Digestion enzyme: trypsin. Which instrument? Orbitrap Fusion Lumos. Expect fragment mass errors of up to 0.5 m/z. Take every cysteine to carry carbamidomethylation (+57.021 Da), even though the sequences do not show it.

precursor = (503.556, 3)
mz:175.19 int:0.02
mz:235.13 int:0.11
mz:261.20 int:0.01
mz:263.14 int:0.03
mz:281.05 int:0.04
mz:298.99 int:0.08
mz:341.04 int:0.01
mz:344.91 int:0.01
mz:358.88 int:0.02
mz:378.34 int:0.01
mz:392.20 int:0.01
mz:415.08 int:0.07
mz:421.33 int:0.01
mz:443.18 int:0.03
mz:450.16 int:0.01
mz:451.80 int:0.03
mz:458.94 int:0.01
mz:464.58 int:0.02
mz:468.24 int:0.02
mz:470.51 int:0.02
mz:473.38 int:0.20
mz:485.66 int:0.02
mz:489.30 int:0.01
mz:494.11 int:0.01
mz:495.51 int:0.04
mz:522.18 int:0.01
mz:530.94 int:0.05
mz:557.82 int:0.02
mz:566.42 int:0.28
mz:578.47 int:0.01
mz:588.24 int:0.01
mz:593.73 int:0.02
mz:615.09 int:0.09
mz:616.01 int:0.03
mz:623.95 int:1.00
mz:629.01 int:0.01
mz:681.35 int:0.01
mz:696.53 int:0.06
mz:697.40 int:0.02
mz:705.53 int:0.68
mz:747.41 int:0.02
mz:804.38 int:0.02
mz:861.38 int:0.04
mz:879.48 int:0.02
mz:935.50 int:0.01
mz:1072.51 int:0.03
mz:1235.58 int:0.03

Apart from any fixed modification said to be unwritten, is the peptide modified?
No, nothing to report.

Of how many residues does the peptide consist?
Number of residues: 12.

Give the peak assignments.
y1 175.19, y4^2+ 298.99, y7^2+ 473.38, y8^2+ 530.94, y9^2+ 566.42, y10^2+ 623.95, y11^2+ 705.53, b2 263.14, y11-18^2+ 696.53, a2 235.13, y10-18^2+ or y10-17^2+ 615.09

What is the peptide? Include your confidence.
VYDADSCTERHR [99%]

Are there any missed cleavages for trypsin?
The count is 1, after R10.

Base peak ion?
For m/z 623.95, the assignment is y10^2+: the last 10 residues (DADSCTERHR), charge 2+.

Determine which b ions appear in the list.
b2.